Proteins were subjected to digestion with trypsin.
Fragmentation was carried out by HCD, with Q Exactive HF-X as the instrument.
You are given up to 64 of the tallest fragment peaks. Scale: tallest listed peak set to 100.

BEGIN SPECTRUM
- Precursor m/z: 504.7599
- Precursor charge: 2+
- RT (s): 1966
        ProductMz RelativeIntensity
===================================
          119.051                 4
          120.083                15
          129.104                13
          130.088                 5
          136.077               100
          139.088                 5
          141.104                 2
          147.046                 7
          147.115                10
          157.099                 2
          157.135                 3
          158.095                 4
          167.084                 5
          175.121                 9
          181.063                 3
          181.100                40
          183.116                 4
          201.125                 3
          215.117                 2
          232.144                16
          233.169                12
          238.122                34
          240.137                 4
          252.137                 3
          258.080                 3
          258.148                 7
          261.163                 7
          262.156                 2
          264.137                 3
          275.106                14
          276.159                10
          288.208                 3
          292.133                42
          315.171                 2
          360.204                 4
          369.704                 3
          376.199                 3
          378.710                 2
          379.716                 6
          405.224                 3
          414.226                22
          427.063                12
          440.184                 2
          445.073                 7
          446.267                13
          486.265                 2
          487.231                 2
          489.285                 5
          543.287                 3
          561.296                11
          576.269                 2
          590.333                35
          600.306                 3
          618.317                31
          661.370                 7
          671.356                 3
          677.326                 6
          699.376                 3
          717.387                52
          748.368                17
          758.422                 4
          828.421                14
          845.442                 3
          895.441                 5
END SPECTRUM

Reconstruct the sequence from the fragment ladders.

The precursor at m/z 504.7599 with charge 2+ has a neutral mass of 1007.505 Da.

We read the y series from the C-terminus, starting from water plus a proton (19.018):
y1 147.115: +128.097 = K
y2 276.159: +129.044 = E
y4 446.267: +170.108 = a gap that fits A + V, or G + L/I (order open)
y5 561.296: +115.029 = D
y6 618.317: +57.021 = G
y7 717.387: +99.070 = V
y8 845.442: +128.055 = Q
Beyond the last y ion, up to the whole peptide (MH+): 163.07 = Y

So far the sequence reads YQVGD<170.108>EK, with masses in place of the unread parts.

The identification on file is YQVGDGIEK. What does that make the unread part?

170.108 = GI (calculated 170.106)
Peptide mass: 1007.492 Da (calculated).

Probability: 99%
Assignments:
ion	m/z
imm Y	136.077
y7	717.387
b2	292.133
y6	618.317
y8-H2O 2+	414.226
b2-NH3	275.106
y8-NH3	828.421
y4	446.267
y1-H2O	129.104
y5	561.296
y2	276.159
y1	147.115
y2-H2O	258.148
y1-NH3	130.088
y6-H2O	600.306
a2	264.137
y7-H2O	699.376
y5-H2O	543.287
y8	845.442
VG internal	157.099
Apparently also in the isolation window: IFATTDANR, 2+, precursor 504.77. Ions: y1 175.121, b2 261.163, y3 360.204, y6 677.326, y7 748.368, y8 895.441